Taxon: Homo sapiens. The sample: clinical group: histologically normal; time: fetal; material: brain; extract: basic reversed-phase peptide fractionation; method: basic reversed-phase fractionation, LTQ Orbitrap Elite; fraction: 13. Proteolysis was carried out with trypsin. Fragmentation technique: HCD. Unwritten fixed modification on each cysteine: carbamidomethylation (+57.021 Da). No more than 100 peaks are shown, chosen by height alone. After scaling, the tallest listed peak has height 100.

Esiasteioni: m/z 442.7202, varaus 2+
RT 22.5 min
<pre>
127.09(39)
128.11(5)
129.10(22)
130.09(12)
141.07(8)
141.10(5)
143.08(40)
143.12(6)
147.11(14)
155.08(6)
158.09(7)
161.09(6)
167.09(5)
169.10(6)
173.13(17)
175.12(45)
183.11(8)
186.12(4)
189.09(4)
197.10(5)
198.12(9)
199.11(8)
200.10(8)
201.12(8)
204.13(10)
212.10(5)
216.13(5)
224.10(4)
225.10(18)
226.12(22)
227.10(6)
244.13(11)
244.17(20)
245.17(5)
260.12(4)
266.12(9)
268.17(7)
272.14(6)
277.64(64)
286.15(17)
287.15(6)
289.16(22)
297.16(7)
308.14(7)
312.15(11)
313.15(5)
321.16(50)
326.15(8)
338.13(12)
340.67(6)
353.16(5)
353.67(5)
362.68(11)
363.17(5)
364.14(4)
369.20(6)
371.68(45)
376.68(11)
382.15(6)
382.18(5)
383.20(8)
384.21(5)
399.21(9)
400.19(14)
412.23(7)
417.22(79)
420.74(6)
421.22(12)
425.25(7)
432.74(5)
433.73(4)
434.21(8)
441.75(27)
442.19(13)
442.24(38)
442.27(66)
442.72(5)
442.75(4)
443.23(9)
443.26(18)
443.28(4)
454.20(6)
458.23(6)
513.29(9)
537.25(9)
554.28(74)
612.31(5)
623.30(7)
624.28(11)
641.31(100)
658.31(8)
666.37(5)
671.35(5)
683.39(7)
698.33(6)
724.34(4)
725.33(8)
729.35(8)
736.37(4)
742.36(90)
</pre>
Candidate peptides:
* (+43.01)-VTSHQNR | 99%
Modifications: carbamylation on the N-terminus
Elemental formula: C34H57N15O13
Theoretical neutral mass: 883.4260 Da
Precursor error: -0.2 ppm
Bonds covered: 6 of 6
Protein match: Ubiquitin-like modifier-activating enzyme 1 (UBA1, P22314)
Location: 545-551
Precursor neutral mass: 883.426 Da
Stretches of unproven order: none
Assigned peaks: y_1 = 175.12, y_2 = 289.16, y_3 = 417.22, y_4 = 554.28, y_4^2 = 277.64, y_5 = 641.31, y_5^2 = 321.16, y_6 = 742.36, y_6^2 = 371.68, b_1 = 143.08, b_2 = 244.13, y_1-NH3 = 158.09, y_2-NH3 = 272.14, y_3-H2O = 399.21, y_3-NH3 = 400.19, y_4-NH3 = 537.25, y_5-H2O = 623.30, y_5-NH3 = 624.28, y_5-H2O^2 = 312.15, y_6-H2O = 724.34, y_6-NH3 = 725.33, y_6-H2O^2 = 362.68, y_6-NH3^2 = 363.17, b_2-H2O = 226.12, b_3-H2O = 313.15, a_2 = 216.13, p-NH3^2 = 434.21, p^2 = 442.72, int. TS-CO = 161.09, int. TS = 189.09, int. SH-CO = 197.10, int. SH = 225.10, int. HQ = 266.12, int. TSH-H2O = 308.14, int. TSH = 326.15, int. SHQ = 353.16, int. TSHQ = 454.20